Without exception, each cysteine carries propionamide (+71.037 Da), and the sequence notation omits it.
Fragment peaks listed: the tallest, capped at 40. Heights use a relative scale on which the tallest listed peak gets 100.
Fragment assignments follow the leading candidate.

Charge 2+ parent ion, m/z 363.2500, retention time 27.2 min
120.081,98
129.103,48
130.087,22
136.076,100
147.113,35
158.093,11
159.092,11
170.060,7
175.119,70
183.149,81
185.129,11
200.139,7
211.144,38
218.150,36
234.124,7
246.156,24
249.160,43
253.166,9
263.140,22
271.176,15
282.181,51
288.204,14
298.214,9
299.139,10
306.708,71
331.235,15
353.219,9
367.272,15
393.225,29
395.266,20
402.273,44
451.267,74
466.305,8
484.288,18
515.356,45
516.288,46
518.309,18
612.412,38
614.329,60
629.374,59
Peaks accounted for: a2 183.149, y6^2 306.708, internal-PLA 282.181, y1-H2O 129.103, y5 515.356, y4 402.273, y6 612.412, b2 211.144, y2 218.150, y1 147.113, y1-NH3 130.087, b4 395.266, a4 367.272, y3 331.235, internal-LAI 298.214, internal-PLAIA 466.305, y2-H2O 200.139
Sequence: LPLAIAK
Conf.: 99%
PTMs: none | Calculated mass: 724.4847 Da | Share of listed intensity explained: 43% | Cleavages seen: 6 of 6 | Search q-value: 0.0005

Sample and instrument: The protease used was trypsin. Mass spectrometer used: Q Exactive.